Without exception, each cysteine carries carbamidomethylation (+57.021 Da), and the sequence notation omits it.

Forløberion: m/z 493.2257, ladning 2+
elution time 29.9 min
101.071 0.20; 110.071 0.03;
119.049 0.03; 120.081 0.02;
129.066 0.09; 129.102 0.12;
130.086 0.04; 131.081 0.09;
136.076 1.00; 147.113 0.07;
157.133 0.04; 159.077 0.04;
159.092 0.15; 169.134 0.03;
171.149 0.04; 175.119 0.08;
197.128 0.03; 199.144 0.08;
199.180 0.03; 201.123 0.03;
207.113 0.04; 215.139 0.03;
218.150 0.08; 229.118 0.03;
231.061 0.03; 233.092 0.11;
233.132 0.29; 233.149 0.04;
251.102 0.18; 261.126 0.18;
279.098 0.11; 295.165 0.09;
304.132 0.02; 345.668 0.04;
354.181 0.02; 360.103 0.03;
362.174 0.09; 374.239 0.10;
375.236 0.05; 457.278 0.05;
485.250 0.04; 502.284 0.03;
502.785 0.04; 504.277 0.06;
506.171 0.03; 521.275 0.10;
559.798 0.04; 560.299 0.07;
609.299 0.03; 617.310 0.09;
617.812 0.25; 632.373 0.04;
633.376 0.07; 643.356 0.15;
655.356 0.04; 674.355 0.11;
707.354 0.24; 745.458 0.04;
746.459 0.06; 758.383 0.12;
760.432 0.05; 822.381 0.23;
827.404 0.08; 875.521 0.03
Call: YDWM[Oxidation]GVAK 99%
Formula: C45H64N10O13S | Mass error: -0.7 ppm | Matched intensity: 49% | Backbone bonds with an ion: 6 of 7 | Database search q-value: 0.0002 | Precursor neutral mass: 984.437 Da | Stretches of unproven order: G5-V6
Marked peaks:
147.113 → y1
218.150 → y2
374.239 → y4
521.275 → y5
707.354 → y6
354.181 → y6^2+
822.381 → y7
279.098 → b2
129.102 → y1-H2O
130.086 → y1-NH3
201.123 → y2-NH3
457.278 → y5-CH4SO
643.356 → y6-CH4SO
345.668 → y6-NH3^2+
758.383 → y7-CH4SO
251.102 → a2
304.132 → M[Oxidation]GV internal
506.171 → DWM[Oxidation]G internal
136.076 → imm. Y
159.092 → imm. W
Probable co-eluting peptide: GALDDEQLKESIR, 3+, precursor 491.92. Ions: b2 129.066, y1 175.119, y3 375.236, y4 504.277, y5 632.373, y6 745.458

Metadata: Protease for the digest: trypsin. Peptides were fragmented with HCD and the spectra were recorded on Orbitrap Exploris 480.